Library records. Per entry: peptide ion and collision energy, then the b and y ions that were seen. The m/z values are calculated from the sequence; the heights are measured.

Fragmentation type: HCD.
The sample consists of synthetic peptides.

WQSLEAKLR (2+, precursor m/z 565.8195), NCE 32
> 175.119   10 = y1
> 288.203   6 = y2
> 315.145   18 = b2
> 402.177   4 = b3
> 408.751   3 = y7^2
> 416.298   4 = y3
> 472.780   5 = y8^2
> 487.335   14 = y4
> 616.378   15 = y5
> 729.462   13 = y6
> 816.494   100 = y7
> 944.552   16 = y8

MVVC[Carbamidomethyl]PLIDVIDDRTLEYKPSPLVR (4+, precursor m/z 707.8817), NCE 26
> 175.119   1 = y1
> 231.116   35 = b2
> 330.185   10 = b3
> 334.708   3 = y6^2
> 480.287   2 = y8^2
> 490.215   5 = b4
> 525.295   2 = y13^3
> 634.355   2 = y16^3
> 668.409   21 = y6
> 672.697   2 = y17^3
> 710.392   4 = y18^3
> 729.925   2 = y12^2
> 748.086   4 = y19^3
> 780.437   100 = y20^3
> 787.438   5 = y13^2
> 833.781   52 = y21^3
> 844.952   3 = y14^2
> 852.446   1 = b22^3
> 866.804   33 = y22^3
> 899.826   4 = y23^3
> 901.494   4 = y15^2
> 951.028   4 = y16^2
> 959.567   1 = y8
> 1008.542   12 = y17^2
> 1065.084   9 = y18^2
> 1121.626   2 = y19^2
> 1170.152   26 = y20^2

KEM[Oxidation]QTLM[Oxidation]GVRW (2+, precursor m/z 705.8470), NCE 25
> 205.097   9 = y1
> 258.145   14 = b2
> 361.198   68 = y2
> 405.180   15 = b3
> 460.267   6 = y3
> 517.288   55 = y4
> 533.239   12 = b4
> 577.278   35 = y9^2
> 603.802   100 = b10^2
> 634.286   11 = b5
> 664.324   52 = y5
> 747.371   15 = b6
> 777.408   42 = y6
> 878.455   52 = y7
> 894.406   11 = b7
> 1006.514   47 = y8
> 1050.496   30 = b9
> 1153.549   58 = y9
> 1282.592   73 = y10

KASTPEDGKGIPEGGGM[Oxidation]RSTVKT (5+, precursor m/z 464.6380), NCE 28
> 120.066   20 = y1
> 200.139   7 = b2
> 243.140   3 = b5^2
> 248.160   16 = y2
> 287.171   5 = b3
> 318.168   7 = y9^3
> 337.175   9 = y10^3
> 388.219   66 = b4
> 412.540   45 = y12^3
> 448.237   11 = y8^2
> 457.733   4 = b9^2
> 476.748   13 = y9^2
> 485.272   6 = b5
> 486.243   24 = b10^2
> 505.258   100 = y10^2
> 530.947   10 = y16^3
> 542.785   97 = b11^2
> 569.289   22 = y17^3
> 569.780   21 = y11^2
> 591.312   9 = b12^2
> 614.314   8 = b6
> 618.306   30 = y12^2
> 644.655   5 = y19^3
> 655.833   4 = b13^2
> 914.458   4 = b9

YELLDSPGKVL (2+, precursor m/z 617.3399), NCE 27
> 132.102   9 = y1
> 231.170   13 = y2
> 293.113   100 = b2
> 359.265   2 = y3
> 406.197   50 = b3
> 416.287   2 = y4
> 471.287   2 = y9^2
> 502.258   2 = b9^2
> 513.340   34 = y5
> 519.281   8 = b4
> 551.793   8 = b10^2
> 600.372   29 = y6
> 634.308   10 = b5
> 715.398   49 = y7
> 721.340   8 = b6
> 828.483   41 = y8
> 875.415   3 = b8
> 941.567   64 = y9
> 1003.509   15 = b9
> 1070.609   9 = y10
> 1102.578   14 = b10

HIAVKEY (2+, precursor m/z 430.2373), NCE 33
> 182.081   57 = y1
> 251.150   100 = b2
> 275.179   2 = b5^2
> 311.124   3 = y2
> 322.187   63 = b3
> 339.700   44 = b6^2
> 421.256   71 = b4
> 439.219   44 = y3
> 538.287   9 = y4
> 549.351   11 = b5
> 609.324   19 = y5
> 678.393   4 = b6
> 722.408   8 = y6

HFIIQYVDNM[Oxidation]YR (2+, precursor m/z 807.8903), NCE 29
> 175.119   19 = y1
> 285.135   100 = b2
> 398.219   39 = b3
> 511.303   17 = b4
> 599.261   12 = y4
> 639.361   5 = b5
> 802.425   5 = b6
> 813.356   11 = y6
> 901.493   3 = b7
> 976.419   24 = y7
> 1104.478   31 = y8
> 1217.562   29 = y9
> 1330.646   38 = y10
> 1477.714   10 = y11

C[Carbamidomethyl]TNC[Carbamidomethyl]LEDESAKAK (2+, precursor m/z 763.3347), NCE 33
> 147.113   21 = y1
> 218.150   52 = y2
> 262.086   64 = b2
> 346.245   28 = y3
> 376.129   40 = b3
> 417.282   17 = y4
> 504.314   32 = y5
> 536.159   30 = b4
> 575.774   9 = y10^2
> 632.796   28 = y11^2
> 649.243   9 = b5
> 683.319   16 = y12^2
> 690.282   4 = b12^2
> 748.384   60 = y7
> 778.286   6 = b6
> 877.426   100 = y8
> 893.313   4 = b7
> 990.510   73 = y9
> 1022.355   3 = b8
> 1150.541   51 = y10
> 1264.584   68 = y11
> 1365.631   6 = y12
> 1379.557   7 = b12

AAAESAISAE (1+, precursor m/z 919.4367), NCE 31
> 143.081   13 = b2
> 214.119   20 = b3
> 219.098   13 = y2
> 306.130   22 = y3
> 343.161   16 = b4
> 430.193   53 = b5
> 501.230   100 = b6
> 614.314   29 = b7
> 701.346   11 = b8

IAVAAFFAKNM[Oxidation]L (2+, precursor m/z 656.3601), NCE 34
> 132.102   3 = y1
> 185.128   100 = b2
> 279.137   4 = y2
> 284.197   45 = b3
> 355.234   16 = b4
> 393.180   11 = y3
> 426.271   6 = b5
> 521.275   27 = y4
> 573.340   2 = b6
> 592.312   31 = y5
> 739.381   29 = y6
> 791.445   1 = b8
> 886.449   21 = y7
> 957.486   17 = y8
> 1028.523   15 = y9
> 1033.583   2 = b10
> 1127.592   5 = y10
> 1198.629   3 = y11

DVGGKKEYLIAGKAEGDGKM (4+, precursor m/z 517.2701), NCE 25
> 150.058   18 = y1
> 215.103   18 = b2
> 482.232   36 = y10^2
> 507.223   9 = y5
> 538.774   36 = y11^2
> 577.969   9 = b17^3
> 617.993   100 = y18^3
> 639.674   18 = b19^3
> 651.015   18 = y19^3
> 707.303   9 = y7